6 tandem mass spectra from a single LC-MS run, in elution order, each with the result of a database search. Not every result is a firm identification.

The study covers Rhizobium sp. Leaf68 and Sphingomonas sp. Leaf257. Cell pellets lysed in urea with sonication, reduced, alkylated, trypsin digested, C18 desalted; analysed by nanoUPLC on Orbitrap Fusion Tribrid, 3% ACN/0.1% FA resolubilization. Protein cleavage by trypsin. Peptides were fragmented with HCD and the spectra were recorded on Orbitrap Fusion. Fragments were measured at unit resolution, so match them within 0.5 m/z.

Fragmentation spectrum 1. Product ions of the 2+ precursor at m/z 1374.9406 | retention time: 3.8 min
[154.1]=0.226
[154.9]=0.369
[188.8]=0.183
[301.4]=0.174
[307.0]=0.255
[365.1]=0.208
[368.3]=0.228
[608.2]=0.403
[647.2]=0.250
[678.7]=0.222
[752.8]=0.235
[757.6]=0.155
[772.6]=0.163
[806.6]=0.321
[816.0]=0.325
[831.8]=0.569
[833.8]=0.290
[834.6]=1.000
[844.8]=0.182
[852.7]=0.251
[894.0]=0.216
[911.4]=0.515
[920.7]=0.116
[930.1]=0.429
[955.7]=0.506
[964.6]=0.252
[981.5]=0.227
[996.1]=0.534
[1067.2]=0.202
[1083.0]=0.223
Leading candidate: unidentified

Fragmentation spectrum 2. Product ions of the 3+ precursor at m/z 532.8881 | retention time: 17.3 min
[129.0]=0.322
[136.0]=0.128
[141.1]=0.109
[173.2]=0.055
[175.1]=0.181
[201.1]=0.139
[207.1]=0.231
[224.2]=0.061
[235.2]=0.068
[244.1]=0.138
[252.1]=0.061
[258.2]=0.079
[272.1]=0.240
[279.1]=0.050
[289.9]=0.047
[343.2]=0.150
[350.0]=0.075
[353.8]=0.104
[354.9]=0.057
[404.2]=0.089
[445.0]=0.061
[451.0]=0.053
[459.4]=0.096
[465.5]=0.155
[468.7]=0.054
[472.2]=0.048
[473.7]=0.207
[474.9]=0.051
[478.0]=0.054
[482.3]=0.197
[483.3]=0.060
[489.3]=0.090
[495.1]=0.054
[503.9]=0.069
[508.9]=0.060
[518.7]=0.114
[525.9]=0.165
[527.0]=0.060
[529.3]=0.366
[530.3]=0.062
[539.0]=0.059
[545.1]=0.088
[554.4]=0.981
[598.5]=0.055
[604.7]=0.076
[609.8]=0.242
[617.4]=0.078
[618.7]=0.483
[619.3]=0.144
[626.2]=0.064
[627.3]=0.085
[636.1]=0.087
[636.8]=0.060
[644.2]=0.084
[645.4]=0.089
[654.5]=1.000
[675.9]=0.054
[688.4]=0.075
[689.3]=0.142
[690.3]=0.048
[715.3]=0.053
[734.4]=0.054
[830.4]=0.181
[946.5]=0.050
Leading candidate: EC[Carbamidomethyl]AEGSPC[Carbamidomethyl]PYRDR
Reliability: 99%
Calculated mass: 1595.6457 Da
Peak identities:
[129.0]=0.322 "unassigned"
[136.0]=0.128 "imm Y"
[141.1]=0.109 "unassigned"
[173.2]=0.055 "unassigned"
[175.1]=0.181 "y_1"
[201.1]=0.139 "unassigned"
[207.1]=0.231 "unassigned"
[224.2]=0.061 "unassigned"
[235.2]=0.068 "unassigned"
[244.1]=0.138 "unassigned"
[252.1]=0.061 "unassigned"
[258.2]=0.079 "unassigned"
[272.1]=0.240 "b_2-18 or y_2-18"
[279.1]=0.050 "unassigned"
[289.9]=0.047 "unassigned"
[343.2]=0.150 "b_3-18"
[350.0]=0.075 "unassigned"
[353.8]=0.104 "y_5^2+"
[354.9]=0.057 "unassigned"
[404.2]=0.089 "unassigned"
[445.0]=0.061 "unassigned"
[451.0]=0.053 "unassigned"
[459.4]=0.096 "unassigned"
[465.5]=0.155 "unassigned"
[468.7]=0.054 "unassigned"
[472.2]=0.048 "b_4-18"
[473.7]=0.207 "unassigned"
[474.9]=0.051 "unassigned"
[478.0]=0.054 "unassigned"
[482.3]=0.197 "y_7^2+"
[483.3]=0.060 "unassigned"
[489.3]=0.090 "unassigned"
[495.1]=0.054 "unassigned"
[503.9]=0.069 "unassigned"
[508.9]=0.060 "unassigned"
[518.7]=0.114 "unassigned"
[525.9]=0.165 "y_8^2+"
[527.0]=0.060 "unassigned"
[529.3]=0.366 "b_5-18"
[530.3]=0.062 "b_5-18 isotope"
[539.0]=0.059 "unassigned"
[545.1]=0.088 "unassigned"
[554.4]=0.981 "y_9^2+"
[598.5]=0.055 "unassigned"
[604.7]=0.076 "unassigned"
[609.8]=0.242 "y_10-18^2+"
[617.4]=0.078 "unassigned"
[618.7]=0.483 "y_10^2+"
[619.3]=0.144 "unassigned"
[626.2]=0.064 "unassigned"
[627.3]=0.085 "unassigned"
[636.1]=0.087 "unassigned"
[636.8]=0.060 "unassigned"
[644.2]=0.084 "unassigned"
[645.4]=0.089 "b_11-18^2+ or y_11-18^2+"
[654.5]=1.000 "y_11^2+ or b_11^2+"
[675.9]=0.054 "unassigned"
[688.4]=0.075 "y_5-18"
[689.3]=0.142 "y_5-17"
[690.3]=0.048 "y_5-17 isotope"
[715.3]=0.053 "unassigned"
[734.4]=0.054 "y_12^2+"
[830.4]=0.181 "unassigned"
[946.5]=0.050 "unassigned"

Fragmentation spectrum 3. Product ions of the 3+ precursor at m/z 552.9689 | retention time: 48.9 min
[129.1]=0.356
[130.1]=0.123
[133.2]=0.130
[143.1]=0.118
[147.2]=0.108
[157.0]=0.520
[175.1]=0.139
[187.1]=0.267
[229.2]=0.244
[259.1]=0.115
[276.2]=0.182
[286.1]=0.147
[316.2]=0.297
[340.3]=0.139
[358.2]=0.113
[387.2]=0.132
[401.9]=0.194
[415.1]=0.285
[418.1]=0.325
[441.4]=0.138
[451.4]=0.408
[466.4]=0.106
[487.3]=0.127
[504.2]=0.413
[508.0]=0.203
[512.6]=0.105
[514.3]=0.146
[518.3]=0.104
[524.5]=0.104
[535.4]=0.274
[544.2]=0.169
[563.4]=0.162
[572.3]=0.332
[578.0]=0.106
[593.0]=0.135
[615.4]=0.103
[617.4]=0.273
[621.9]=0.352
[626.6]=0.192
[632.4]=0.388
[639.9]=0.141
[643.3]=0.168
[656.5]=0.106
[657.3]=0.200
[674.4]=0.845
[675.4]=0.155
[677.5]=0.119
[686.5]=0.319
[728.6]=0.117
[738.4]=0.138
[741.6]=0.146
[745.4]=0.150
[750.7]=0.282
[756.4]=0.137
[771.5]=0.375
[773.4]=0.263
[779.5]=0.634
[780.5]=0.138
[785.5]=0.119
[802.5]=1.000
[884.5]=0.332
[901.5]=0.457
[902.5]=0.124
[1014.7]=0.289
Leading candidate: unidentified

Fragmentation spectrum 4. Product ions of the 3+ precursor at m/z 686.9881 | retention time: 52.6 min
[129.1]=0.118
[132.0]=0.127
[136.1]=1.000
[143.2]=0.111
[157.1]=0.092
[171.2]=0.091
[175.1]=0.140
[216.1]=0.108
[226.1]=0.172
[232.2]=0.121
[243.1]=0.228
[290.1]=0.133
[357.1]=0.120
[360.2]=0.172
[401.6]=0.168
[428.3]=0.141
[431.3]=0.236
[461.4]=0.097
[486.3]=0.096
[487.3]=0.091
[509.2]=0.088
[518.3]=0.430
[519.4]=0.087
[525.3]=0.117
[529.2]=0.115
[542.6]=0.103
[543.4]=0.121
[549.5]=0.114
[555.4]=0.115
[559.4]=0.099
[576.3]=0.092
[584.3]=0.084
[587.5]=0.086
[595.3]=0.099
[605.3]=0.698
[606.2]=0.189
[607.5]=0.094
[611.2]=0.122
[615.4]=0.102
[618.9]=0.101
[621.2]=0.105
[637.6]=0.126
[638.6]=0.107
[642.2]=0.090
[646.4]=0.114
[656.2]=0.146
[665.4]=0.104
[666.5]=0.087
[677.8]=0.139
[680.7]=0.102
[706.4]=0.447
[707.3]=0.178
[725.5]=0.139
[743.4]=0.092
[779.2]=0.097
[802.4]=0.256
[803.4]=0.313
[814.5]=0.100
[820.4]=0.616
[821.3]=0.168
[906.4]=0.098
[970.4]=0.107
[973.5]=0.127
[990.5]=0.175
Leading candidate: unknown

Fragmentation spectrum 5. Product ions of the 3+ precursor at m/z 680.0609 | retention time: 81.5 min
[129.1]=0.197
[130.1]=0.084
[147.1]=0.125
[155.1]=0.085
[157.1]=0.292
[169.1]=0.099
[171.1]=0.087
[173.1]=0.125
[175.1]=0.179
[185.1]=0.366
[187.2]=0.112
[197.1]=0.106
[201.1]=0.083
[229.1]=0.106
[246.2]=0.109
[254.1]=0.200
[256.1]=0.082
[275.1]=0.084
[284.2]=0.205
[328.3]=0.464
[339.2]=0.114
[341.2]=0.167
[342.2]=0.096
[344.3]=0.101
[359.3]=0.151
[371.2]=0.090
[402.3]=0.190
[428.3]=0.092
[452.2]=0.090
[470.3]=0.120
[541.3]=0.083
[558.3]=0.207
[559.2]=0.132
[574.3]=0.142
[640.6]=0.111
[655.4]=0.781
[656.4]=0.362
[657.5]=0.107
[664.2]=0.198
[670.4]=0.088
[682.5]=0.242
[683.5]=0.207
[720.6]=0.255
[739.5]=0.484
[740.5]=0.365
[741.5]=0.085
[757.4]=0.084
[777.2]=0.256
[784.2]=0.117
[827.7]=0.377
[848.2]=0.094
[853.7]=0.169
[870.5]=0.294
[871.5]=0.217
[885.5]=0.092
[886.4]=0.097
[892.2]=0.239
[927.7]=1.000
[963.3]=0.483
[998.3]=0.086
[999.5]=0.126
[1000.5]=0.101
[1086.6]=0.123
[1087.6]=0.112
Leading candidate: IAAETIIAAERVPEWLKK
Reliability: 98%
Calculated mass: 2037.1623 Da
Peak identities:
[129.1]=0.197 "unassigned"
[130.1]=0.084 "unassigned"
[147.1]=0.125 "y_1"
[155.1]=0.085 "unassigned"
[157.1]=0.292 "a_2"
[169.1]=0.099 "unassigned"
[171.1]=0.087 "unassigned"
[173.1]=0.125 "unassigned"
[175.1]=0.179 "unassigned"
[185.1]=0.366 "b_2"
[187.2]=0.112 "unassigned"
[197.1]=0.106 "unassigned"
[201.1]=0.083 "unassigned"
[229.1]=0.106 "unassigned"
[246.2]=0.109 "unassigned"
[254.1]=0.200 "unassigned"
[256.1]=0.082 "b_3"
[275.1]=0.084 "y_2"
[284.2]=0.205 "unassigned"
[328.3]=0.464 "unassigned"
[339.2]=0.114 "unassigned"
[341.2]=0.167 "unassigned"
[342.2]=0.096 "unassigned"
[344.3]=0.101 "unassigned"
[359.3]=0.151 "unassigned"
[371.2]=0.090 "unassigned"
[402.3]=0.190 "unassigned"
[428.3]=0.092 "unassigned"
[452.2]=0.090 "unassigned"
[470.3]=0.120 "unassigned"
[541.3]=0.083 "unassigned"
[558.3]=0.207 "unassigned"
[559.2]=0.132 "unassigned"
[574.3]=0.142 "y_4"
[640.6]=0.111 "unassigned"
[655.4]=0.781 "unassigned"
[656.4]=0.362 "unassigned"
[657.5]=0.107 "unassigned"
[664.2]=0.198 "y_11^2+"
[670.4]=0.088 "unassigned"
[682.5]=0.242 "unassigned"
[683.5]=0.207 "unassigned"
[720.6]=0.255 "y_12^2+"
[739.5]=0.484 "unassigned"
[740.5]=0.365 "unassigned"
[741.5]=0.085 "unassigned"
[757.4]=0.084 "unassigned"
[777.2]=0.256 "y_13^2+"
[784.2]=0.117 "unassigned"
[827.7]=0.377 "y_14^2+"
[848.2]=0.094 "unassigned"
[853.7]=0.169 "unassigned"
[870.5]=0.294 "unassigned"
[871.5]=0.217 "unassigned"
[885.5]=0.092 "unassigned"
[886.4]=0.097 "unassigned"
[892.2]=0.239 "y_15^2+"
[927.7]=1.000 "y_16^2+"
[963.3]=0.483 "y_17^2+"
[998.3]=0.086 "unassigned"
[999.5]=0.126 "unassigned"
[1000.5]=0.101 "unassigned"
[1086.6]=0.123 "unassigned"
[1087.6]=0.112 "unassigned"

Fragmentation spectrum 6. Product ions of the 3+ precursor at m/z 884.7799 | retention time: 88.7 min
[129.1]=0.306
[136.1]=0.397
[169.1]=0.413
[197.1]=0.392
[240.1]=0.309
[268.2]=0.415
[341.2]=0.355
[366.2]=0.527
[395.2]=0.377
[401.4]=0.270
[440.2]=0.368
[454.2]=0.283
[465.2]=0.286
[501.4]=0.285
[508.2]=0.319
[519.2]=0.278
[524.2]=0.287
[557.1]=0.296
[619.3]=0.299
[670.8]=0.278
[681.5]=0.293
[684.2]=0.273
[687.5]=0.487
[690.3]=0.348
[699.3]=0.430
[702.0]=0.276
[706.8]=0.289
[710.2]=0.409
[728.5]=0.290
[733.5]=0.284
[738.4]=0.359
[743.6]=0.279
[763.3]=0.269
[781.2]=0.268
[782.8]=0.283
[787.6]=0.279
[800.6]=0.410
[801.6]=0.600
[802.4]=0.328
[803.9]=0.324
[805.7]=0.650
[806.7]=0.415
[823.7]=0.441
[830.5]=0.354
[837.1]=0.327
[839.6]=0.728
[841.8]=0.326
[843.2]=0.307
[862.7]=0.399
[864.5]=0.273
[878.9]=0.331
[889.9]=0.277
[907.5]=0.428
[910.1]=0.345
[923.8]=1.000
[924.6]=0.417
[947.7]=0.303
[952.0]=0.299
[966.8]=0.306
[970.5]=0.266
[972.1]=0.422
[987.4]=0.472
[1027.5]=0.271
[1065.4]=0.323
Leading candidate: AIRDIYNREIEEVIVEGEEGYR
Reliability: 80%
Peak identities:
[129.1]=0.306 "unassigned"
[136.1]=0.397 "imm Y"
[169.1]=0.413 "unassigned"
[197.1]=0.392 "unassigned"
[240.1]=0.309 "unassigned"
[268.2]=0.415 "unassigned"
[341.2]=0.355 "b_3"
[366.2]=0.527 "unassigned"
[395.2]=0.377 "y_3"
[401.4]=0.270 "unassigned"
[440.2]=0.368 "unassigned"
[454.2]=0.283 "unassigned"
[465.2]=0.286 "unassigned"
[501.4]=0.285 "unassigned"
[508.2]=0.319 "unassigned"
[519.2]=0.278 "unassigned"
[524.2]=0.287 "y_4"
[557.1]=0.296 "unassigned"
[619.3]=0.299 "unassigned"
[670.8]=0.278 "unassigned"
[681.5]=0.293 "unassigned"
[684.2]=0.273 "unassigned"
[687.5]=0.487 "b_11^2+"
[690.3]=0.348 "unassigned"
[699.3]=0.430 "unassigned"
[702.0]=0.276 "unassigned"
[706.8]=0.289 "unassigned"
[710.2]=0.409 "y_6"
[728.5]=0.290 "unassigned"
[733.5]=0.284 "unassigned"
[738.4]=0.359 "unassigned"
[743.6]=0.279 "unassigned"
[763.3]=0.269 "unassigned"
[781.2]=0.268 "unassigned"
[782.8]=0.283 "unassigned"
[787.6]=0.279 "unassigned"
[800.6]=0.410 "unassigned"
[801.6]=0.600 "b_13^2+"
[802.4]=0.328 "unassigned"
[803.9]=0.324 "unassigned"
[805.7]=0.650 "unassigned"
[806.7]=0.415 "unassigned"
[823.7]=0.441 "y_20^3+"
[830.5]=0.354 "unassigned"
[837.1]=0.327 "unassigned"
[839.6]=0.728 "unassigned"
[841.8]=0.326 "unassigned"
[843.2]=0.307 "unassigned"
[862.7]=0.399 "unassigned"
[864.5]=0.273 "unassigned"
[878.9]=0.331 "p-18^3+"
[889.9]=0.277 "unassigned"
[907.5]=0.428 "b_15^2+"
[910.1]=0.345 "unassigned"
[923.8]=1.000 "unassigned"
[924.6]=0.417 "unassigned"
[947.7]=0.303 "unassigned"
[952.0]=0.299 "y_16-18^2+"
[966.8]=0.306 "unassigned"
[970.5]=0.266 "unassigned"
[972.1]=0.422 "b_16^2+"
[987.4]=0.472 "unassigned"
[1027.5]=0.271 "unassigned"
[1065.4]=0.323 "b_18^2+"